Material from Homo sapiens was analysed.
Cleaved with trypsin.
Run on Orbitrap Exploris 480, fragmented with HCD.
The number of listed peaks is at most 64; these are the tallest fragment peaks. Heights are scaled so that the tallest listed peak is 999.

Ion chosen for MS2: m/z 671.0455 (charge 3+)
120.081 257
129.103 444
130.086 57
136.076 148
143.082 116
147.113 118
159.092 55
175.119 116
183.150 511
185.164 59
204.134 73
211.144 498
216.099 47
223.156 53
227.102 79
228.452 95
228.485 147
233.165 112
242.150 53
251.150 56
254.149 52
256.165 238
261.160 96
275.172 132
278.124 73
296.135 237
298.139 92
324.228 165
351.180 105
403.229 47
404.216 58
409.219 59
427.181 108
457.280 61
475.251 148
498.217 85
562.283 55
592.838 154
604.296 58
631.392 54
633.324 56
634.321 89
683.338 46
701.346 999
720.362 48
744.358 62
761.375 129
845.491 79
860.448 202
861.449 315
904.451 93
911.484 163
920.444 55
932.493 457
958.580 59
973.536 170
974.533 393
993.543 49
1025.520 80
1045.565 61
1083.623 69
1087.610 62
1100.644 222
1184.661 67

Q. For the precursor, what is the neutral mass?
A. In daltons, 2010.115, from (m/z − 1.00728) × 3.

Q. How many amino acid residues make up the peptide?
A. 19 residues.

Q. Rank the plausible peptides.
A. AALFLQTLKNPLPEAEAGK
Reliability: 0.99

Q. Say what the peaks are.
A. immonium F at 120.081, y1-H2O at 129.103, y1-NH3 at 130.086, b2 at 143.082, y1 at 147.113, y2 at 204.134, b3 at 256.165, y3 at 275.172, int PEA at 298.139, y7²⁺ at 351.180, b4 at 403.229, y4 at 404.216, int PEAE at 427.181, int TLKN at 457.280, y5 at 475.251, int PEAEA at 498.217, y6 at 604.296, y7-H2O at 683.338, y7 at 701.346, y9 at 911.484, y10 at 1025.520, b10-NH3 at 1083.623, b10 at 1100.644

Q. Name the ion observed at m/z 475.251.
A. The signal at m/z 475.251 corresponds to y5, namely the last 5 residues (AEAGK), charge 1+.